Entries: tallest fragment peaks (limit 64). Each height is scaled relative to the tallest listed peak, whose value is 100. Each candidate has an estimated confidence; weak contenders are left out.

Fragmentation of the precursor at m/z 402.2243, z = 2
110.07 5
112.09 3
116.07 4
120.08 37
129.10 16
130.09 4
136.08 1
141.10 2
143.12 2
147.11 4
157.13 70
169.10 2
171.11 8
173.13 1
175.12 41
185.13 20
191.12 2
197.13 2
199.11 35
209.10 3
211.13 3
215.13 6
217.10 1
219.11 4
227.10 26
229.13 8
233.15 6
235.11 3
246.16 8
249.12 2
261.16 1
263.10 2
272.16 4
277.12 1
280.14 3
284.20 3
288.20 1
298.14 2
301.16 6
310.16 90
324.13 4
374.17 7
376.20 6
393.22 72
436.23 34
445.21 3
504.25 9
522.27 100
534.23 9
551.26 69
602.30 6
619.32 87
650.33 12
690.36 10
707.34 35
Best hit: LAPEFAR
Confidence in the match: confident
Runners-up: none
Modified residues: none; Formula: C37H58N10O10; Theoretical neutral mass: 802.4337 Da; Mass error: +0.4 ppm; Bonds covered: 6 of 6; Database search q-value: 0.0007; Order taken from the database: none
Annotation: 112.09 immonium R-NH3 | 120.08 immonium F | 141.10 internal-AP-CO | 169.10 internal-AP | 175.12 y1 | 185.13 b2 | 191.12 internal-FA-CO | 199.11 internal-PE-CO | 219.11 internal-FA | 227.10 internal-PE | 229.13 y2-NH3 | 246.16 y2 | 249.12 internal-EF-CO | 277.12 internal-EF | 298.14 internal-APE | 301.16 y5-H2O++ | 310.16 y5++ | 374.17 internal-PEF | 376.20 y3-NH3 | 393.22 y3 | 445.21 internal-APEF | 504.25 y4-H2O | 522.27 y4 | 602.30 y5-NH3 | 619.32 y5 | 690.36 y6

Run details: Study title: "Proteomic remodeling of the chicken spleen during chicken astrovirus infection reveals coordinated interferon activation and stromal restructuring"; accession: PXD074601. Species sampled: Gallus gallus. Conditions of this sample: strain: specific-pathogen-free White Leghorn; material: spleen; time: 4 days post-infection. The proteins were cleaved with trypsin. Acquisition instrument: Q Exactive.